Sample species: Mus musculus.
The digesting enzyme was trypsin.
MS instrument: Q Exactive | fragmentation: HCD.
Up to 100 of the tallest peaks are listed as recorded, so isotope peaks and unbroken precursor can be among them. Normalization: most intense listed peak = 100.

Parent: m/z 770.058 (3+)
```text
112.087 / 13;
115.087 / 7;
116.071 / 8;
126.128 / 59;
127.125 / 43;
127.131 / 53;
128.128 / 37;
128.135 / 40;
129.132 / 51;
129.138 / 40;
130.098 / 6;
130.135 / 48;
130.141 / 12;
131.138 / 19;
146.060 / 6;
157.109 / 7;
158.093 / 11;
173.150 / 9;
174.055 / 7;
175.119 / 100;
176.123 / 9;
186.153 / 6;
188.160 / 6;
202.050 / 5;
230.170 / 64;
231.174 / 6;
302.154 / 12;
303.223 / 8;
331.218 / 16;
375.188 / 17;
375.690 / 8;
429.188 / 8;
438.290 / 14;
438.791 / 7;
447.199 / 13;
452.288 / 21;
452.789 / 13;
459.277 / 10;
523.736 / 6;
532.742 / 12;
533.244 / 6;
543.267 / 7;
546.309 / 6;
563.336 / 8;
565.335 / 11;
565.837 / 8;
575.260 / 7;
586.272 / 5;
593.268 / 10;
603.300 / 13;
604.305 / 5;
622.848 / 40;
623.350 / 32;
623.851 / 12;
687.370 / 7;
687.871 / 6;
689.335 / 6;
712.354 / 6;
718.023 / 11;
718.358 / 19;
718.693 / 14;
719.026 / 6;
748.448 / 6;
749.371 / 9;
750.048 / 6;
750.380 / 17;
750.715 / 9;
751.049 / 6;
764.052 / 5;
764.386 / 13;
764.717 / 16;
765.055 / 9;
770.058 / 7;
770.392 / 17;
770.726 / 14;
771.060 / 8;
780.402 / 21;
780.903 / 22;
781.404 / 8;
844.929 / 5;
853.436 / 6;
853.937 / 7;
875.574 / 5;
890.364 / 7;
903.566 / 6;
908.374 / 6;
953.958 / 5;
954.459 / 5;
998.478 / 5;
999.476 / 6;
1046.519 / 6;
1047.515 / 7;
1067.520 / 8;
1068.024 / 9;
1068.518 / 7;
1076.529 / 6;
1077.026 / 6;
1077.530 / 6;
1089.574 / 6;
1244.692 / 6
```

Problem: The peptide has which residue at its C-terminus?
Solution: R, that is, arginine.

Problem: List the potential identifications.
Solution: (+229.16)-TQSK(+229.16)PEDEADEW(+31.99)ARR (confidence 85%) or other (confidence 15%)

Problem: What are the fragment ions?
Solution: 112.087: Imm-R-NH3, 126.128: reporter ion, 127.125: reporter ion, 127.131: reporter ion, 128.128: reporter ion, 128.135: reporter ion, 129.132: reporter ion, 129.138: reporter ion, 130.135: reporter ion, 130.141: reporter ion, 131.138: reporter ion, 157.109: y1-H2O, 158.093: y1-NH3, 175.119: y1, 176.123: y1 M+1, 230.170: tag ion, 231.174: tag ion M+1, 302.154: y4-NH3^2, 303.223: a1, 331.218: b1, 375.188: y5^2, 375.690: y5^2 M+1, 452.288: b4^2, 452.789: b4^2 M+1, 459.277: b2, 523.736: y8-H2O^2, 532.742: y8^2, 533.244: y8^2 M+1, 546.309: b3, 565.335: b6^2, 565.837: b6^2 M+1, 575.260: int EW(+31.99)AR, 603.300: y4-NH3, 604.305: y4-NH3 M+1, 622.848: b7^2, 623.350: b7^2 M+1, 623.851: b7^2 M+2, 687.370: b8^2, 687.871: b8^2 M+1, 749.371: y5, 764.052: prec-H2O^3, 764.386: prec-NH3^3, 764.717: prec-NH3^3 M+1, 765.055: prec-NH3^3 M+2, 770.058: prec^3, 770.392: prec^3 M+1, 770.726: prec^3 M+2, 771.060: prec^3 M+3, 780.402: b10^2, 780.903: b10^2 M+1, 781.404: b10^2 M+2, 844.929: b11^2, 875.574: a4, 903.566: b4, 953.958: b12^2, 954.459: b12^2 M+1, 1067.520: b14^2, 1068.024: b14^2 M+1, 1068.518: b14^2 M+2, 1244.692: b7

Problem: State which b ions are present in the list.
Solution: b1, b2, b3, b4, b6, b7, b8, b10, b11, b12 and b14.